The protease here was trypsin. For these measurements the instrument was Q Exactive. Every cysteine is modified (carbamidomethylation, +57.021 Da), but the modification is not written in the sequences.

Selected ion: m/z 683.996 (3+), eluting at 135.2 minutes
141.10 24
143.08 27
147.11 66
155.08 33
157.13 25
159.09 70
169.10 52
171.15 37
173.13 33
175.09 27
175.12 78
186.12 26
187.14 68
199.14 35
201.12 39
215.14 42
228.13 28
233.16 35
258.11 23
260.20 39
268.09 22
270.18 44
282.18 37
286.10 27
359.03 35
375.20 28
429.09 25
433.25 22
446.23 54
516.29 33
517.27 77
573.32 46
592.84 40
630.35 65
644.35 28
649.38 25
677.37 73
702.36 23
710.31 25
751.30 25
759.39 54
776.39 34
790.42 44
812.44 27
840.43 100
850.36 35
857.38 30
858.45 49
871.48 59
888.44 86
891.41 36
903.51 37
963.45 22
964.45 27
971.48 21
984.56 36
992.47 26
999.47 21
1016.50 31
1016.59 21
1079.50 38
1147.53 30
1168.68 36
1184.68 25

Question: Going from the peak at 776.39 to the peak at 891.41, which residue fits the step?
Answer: The two peaks differ by 115.02; this matches aspartate (D), residue mass 115.03.

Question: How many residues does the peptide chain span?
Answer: Length: 16 residues.

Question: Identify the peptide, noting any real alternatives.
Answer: YRIPFYMSTDCENLLK (confidence 0.99)

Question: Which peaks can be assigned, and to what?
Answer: 147.11 -> y1 | 260.20 -> y2 | 187.14 -> y3^2+ | 776.39 -> y6 | 891.41 -> y7 | 992.47 -> y8 | 1079.50 -> y9 | 433.25 -> b3 | 677.37 -> b5 | 840.43 -> b6 | 971.48 -> b7 | 649.38 -> a5 | 812.44 -> a6